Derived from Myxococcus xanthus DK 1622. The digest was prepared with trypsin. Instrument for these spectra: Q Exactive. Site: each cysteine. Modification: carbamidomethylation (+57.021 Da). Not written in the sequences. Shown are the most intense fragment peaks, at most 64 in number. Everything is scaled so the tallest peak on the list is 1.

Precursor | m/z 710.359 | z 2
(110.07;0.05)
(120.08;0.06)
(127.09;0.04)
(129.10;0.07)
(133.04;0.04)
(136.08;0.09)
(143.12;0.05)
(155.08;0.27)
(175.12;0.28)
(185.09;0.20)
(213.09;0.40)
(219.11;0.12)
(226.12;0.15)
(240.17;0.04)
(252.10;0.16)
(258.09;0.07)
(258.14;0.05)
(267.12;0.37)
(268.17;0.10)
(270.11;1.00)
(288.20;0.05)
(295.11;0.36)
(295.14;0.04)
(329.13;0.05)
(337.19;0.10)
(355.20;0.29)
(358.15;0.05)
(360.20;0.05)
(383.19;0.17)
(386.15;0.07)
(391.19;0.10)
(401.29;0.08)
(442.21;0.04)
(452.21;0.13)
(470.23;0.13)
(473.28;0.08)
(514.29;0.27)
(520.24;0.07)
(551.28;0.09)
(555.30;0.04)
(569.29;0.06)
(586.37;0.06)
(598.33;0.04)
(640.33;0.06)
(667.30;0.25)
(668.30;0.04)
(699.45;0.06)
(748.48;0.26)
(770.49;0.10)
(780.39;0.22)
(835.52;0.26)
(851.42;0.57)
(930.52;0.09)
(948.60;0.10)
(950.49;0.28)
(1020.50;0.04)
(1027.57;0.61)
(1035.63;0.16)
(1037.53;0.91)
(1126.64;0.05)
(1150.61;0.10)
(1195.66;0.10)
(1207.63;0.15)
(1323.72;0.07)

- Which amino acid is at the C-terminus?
  Arginine, i.e. R.

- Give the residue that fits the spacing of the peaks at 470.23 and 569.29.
  The peaks are 99.06 apart, matching valine (V) with residue mass 99.07.

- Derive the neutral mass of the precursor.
  1418.703 Da, the result of (m/z minus 1.00728) times 2.

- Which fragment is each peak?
  175.12 → y1 +R
391.19 → y3 +SE
520.24 → y4 +E
667.30 → y5 +F
780.39 → y6 +I
851.42 → y7 +A
950.49 → y8 +V
1037.53 → y9 +S
1150.61 → y10 +L
1207.63 → y11 +G
213.09 → b2 +DP
270.11 → b3 +G
383.19 → b4 +L
470.23 → b5 +S
569.29 → b6 +V
640.33 → b7 +A
1020.50 → y9-17
252.10 → b3-18
452.21 → b5-18
551.28 → b6-18
185.09 → a2
355.20 → a4
127.09 → PG-28 internal
155.08 → PG internal
258.14 → GLS internal
268.17 → PGL internal
120.08 → immonium F

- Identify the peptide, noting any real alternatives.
  DPGLSVAIFESER
Assignment confidence: almost certain

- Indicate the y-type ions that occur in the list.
  y1, y3, y4, y5, y6, y7, y8, y9, y10 and y11.

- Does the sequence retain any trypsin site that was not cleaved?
  There are none.